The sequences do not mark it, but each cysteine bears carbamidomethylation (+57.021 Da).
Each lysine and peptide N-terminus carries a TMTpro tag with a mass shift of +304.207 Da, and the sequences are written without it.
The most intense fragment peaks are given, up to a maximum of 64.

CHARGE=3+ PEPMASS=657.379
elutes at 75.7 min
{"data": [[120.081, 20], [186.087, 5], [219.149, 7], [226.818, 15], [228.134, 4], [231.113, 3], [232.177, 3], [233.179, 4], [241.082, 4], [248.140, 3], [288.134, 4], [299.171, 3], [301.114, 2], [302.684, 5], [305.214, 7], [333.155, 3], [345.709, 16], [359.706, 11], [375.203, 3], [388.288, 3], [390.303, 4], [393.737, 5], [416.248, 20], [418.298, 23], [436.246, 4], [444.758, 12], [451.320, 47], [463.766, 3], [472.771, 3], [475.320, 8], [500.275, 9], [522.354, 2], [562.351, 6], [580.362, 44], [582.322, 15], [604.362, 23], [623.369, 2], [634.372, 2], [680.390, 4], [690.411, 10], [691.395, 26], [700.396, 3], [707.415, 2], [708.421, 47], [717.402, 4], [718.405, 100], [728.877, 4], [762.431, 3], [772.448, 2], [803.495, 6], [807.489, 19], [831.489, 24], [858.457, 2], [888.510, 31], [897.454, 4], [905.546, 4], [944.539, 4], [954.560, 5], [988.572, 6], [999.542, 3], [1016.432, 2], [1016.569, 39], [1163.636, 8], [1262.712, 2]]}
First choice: IGENLGQFVQEK
Probability: 0.99
Mods: only the fixed ones | Elemental formula: C76[13C]14H146N18[15N]4O26 | Calculated monoisotopic mass: 1969.1130 Da | Explained intensity: 75% | Bond coverage: 11 of 11 | Neutral mass: 1969.115 Da
Fragment ions: imm(F) 120.08 | int. GQ 186.09 | int. NL 228.13 | int. LGQ 299.17 | int. GEN 301.11 | tag ion 305.21 | int. GQF 333.16 | y3-H2O++ 345.71 | int. QFV 375.20 | a1+ 390.30 | b1+ 418.30 | y1+ 451.32 | b2+ 475.32 | y2-H2O+ 562.35 | y2+ 580.36 | b3+ 604.36 | y3-H2O+ 690.41 | y3-NH3+ 691.40 | b4-H2O+ 700.40 | y3+ 708.42 | b4+ 718.41 | a5+ 803.50 | y4+ 807.49 | b5+ 831.49 | b6+ 888.51 | y5+ 954.56 | a7+ 988.57 | b7-NH3+ 999.54 | b7+ 1016.57 | b8+ 1163.64 | b9+ 1262.71

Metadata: Digested with trypsin. Mass spectrometer: Orbitrap Fusion Lumos.